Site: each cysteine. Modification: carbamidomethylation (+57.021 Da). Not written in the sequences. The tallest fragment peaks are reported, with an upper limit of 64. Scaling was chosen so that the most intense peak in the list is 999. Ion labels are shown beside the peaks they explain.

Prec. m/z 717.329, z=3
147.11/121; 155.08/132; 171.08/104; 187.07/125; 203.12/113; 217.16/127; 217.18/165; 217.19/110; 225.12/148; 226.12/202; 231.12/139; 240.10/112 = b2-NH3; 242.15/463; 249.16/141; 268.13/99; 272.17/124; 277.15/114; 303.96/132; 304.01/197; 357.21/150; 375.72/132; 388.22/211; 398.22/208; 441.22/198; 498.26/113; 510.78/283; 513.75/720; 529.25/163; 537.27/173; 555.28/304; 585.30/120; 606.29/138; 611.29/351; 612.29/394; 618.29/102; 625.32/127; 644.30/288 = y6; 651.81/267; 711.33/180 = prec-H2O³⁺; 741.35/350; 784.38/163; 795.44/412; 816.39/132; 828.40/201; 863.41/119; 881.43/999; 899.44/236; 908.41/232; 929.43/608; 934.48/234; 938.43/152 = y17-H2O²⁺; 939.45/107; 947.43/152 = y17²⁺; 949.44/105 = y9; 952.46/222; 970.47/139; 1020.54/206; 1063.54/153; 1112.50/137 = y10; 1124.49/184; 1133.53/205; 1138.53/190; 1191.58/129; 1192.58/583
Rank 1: QQQM[Oxidation]VAAHQYSFAPDGEAR (tentative, 60%) or something else (tentative, 40%)
Precursor neutral mass: 2148.965 Da

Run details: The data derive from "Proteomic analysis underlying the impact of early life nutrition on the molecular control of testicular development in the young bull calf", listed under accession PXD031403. Taxon: Bos taurus. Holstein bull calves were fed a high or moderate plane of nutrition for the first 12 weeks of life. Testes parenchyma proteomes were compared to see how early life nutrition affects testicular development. Sample details: material: testes parenchyma. Proteins were subjected to digestion with trypsin. Spectra were recorded on Q Exactive using HCD fragmentation.